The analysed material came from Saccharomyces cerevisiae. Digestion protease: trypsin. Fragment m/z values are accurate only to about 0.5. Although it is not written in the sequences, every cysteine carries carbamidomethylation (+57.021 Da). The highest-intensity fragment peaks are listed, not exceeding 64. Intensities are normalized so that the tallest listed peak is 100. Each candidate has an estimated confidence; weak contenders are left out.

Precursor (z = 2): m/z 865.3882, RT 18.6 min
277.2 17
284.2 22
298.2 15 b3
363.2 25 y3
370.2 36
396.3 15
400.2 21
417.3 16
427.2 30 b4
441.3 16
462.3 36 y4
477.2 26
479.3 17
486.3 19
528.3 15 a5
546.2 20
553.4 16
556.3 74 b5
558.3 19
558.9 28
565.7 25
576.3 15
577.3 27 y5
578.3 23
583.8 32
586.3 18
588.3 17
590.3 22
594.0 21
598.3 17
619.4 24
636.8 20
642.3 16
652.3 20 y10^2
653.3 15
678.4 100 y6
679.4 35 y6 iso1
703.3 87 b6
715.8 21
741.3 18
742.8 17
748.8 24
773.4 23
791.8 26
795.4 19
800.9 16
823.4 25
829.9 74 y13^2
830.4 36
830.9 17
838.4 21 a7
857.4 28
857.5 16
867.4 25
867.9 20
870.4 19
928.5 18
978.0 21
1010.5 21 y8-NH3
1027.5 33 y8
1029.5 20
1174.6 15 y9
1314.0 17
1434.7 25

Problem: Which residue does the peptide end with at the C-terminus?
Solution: Residue: arginine (R).

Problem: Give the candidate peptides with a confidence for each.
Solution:
1. APEEEFYWTDVTSR: 99%

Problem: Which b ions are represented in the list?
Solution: b3, b4, b5 and b6.

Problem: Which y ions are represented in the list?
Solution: y3, y4, y5, y6, y8, y9, y10 and y13.

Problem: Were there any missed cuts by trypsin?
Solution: The peptide contains none.